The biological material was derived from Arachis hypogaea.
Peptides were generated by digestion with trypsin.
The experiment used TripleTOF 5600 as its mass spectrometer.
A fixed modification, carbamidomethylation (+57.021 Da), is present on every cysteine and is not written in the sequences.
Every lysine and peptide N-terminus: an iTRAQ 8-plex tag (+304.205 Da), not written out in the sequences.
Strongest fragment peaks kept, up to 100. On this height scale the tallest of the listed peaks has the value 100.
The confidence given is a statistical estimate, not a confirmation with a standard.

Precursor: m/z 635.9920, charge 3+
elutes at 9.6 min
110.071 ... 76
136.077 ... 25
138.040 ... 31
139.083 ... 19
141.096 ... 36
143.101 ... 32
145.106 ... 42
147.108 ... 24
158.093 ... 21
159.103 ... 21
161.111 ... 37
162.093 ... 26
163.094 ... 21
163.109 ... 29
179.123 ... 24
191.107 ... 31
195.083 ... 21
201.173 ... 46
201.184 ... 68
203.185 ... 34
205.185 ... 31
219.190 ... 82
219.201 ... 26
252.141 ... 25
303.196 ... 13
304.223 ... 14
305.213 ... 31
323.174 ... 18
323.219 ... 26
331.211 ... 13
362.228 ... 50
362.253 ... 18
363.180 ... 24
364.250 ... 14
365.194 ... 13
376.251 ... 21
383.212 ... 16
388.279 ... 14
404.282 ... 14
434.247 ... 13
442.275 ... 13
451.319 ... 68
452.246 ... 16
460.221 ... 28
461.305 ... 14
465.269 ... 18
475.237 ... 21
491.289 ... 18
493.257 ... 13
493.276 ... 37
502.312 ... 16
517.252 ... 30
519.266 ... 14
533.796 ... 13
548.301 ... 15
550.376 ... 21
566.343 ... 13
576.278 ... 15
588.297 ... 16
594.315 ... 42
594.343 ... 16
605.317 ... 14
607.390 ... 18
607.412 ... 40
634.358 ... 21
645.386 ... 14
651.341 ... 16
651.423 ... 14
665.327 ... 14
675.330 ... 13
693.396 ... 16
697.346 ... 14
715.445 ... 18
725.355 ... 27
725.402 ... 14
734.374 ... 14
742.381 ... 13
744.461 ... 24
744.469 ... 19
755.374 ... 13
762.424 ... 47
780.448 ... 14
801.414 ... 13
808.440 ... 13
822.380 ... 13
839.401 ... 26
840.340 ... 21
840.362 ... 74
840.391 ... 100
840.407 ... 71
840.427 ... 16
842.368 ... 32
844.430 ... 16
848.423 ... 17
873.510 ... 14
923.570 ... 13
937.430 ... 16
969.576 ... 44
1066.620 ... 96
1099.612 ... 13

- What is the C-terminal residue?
  Lysine, written K.

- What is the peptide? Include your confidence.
  GMTMDPPGAHGVK - firm, 99%

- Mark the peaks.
  451.319 = y1+ +K; 550.376 = y2+ +V; 607.412 = y3+ +G; 744.469 = y4+ +H; 969.576 = y7+ +PGA; 1066.620 = y8+ +P; 533.796 = y8++; 362.228 = b1+ +G; 493.276 = b2+ +M; 594.315 = b3+ +T; 725.355 = b4+ +M; 840.391 = b5+ +D; 937.430 = b6+ +P; 822.380 = b5-H2O+; 465.269 = a2+; 566.343 = a3+; 323.174 = internal-PPGA; 363.180 = internal-PGAH; 365.194 = internal-AHGV; 460.221 = internal-PPGAH; 517.252 = internal-PPGAHG; 519.266 = internal-PGAHGV; 110.071 = immonium H; 305.213 = whole tag

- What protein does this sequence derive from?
  aconitate hydratase (Ahy_A08g039624, A0A445BWT0), residues 758 to 770; it is shared, with other genes numbering 1.

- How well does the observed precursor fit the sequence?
  The calculated value is m/z 636.0093, and the resulting error is -27.3 ppm.

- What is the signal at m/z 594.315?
  That peak, m/z 594.315, is b3+: the first 3 residues (GMT), charge 1+.